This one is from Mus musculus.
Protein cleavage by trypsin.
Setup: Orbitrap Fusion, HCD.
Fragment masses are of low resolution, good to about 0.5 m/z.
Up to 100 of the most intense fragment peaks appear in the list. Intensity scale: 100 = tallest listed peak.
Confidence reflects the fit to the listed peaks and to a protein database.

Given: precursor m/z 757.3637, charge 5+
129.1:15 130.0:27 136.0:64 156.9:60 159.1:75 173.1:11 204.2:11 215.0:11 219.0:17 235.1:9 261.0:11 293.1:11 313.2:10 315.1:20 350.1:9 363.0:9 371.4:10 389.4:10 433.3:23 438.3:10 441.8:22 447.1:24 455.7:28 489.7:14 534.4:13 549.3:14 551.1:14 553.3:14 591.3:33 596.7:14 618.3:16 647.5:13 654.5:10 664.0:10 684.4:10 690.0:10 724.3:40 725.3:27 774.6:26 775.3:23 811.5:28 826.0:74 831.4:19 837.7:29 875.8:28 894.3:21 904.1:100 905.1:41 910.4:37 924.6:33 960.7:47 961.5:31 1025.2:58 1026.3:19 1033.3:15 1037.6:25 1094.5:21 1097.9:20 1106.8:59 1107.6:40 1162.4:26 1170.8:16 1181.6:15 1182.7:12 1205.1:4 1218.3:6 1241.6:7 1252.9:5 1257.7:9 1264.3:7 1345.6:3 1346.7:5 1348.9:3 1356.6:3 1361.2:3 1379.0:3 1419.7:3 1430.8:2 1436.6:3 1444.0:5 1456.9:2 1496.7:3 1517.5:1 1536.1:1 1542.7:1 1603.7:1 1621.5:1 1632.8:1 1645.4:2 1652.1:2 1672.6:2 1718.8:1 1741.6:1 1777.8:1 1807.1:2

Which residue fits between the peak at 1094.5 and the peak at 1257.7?
With a residue mass of 163.1, tyrosine (Y) matches the gap of 163.2.

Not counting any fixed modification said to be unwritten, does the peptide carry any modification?
No modification to report.

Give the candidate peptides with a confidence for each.
1. SAHGLSGNWLAYWQYEIGVSQQDAHFHFHQIR: confident, 99%

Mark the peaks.
y15++ (904.1) | y13++ (826.0) | imm(Y) (136.0) | y18++ or y27+++ (1106.8) | y17++ (1025.2) | y16++ (960.7) | b8 (724.3) | b9 (910.4) | b9++ (455.7) | b11 (1094.5) | y19++ (1170.8) | y4 or b6 (553.3) | a5 (438.3) | y10++ (654.5) | b8++ (363.0) | b12 (1257.7) | y21++ (1345.6)

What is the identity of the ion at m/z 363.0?
m/z 363.0 is due to b8++, that is, the first 8 residues (SAHGLSGN), charge 2+.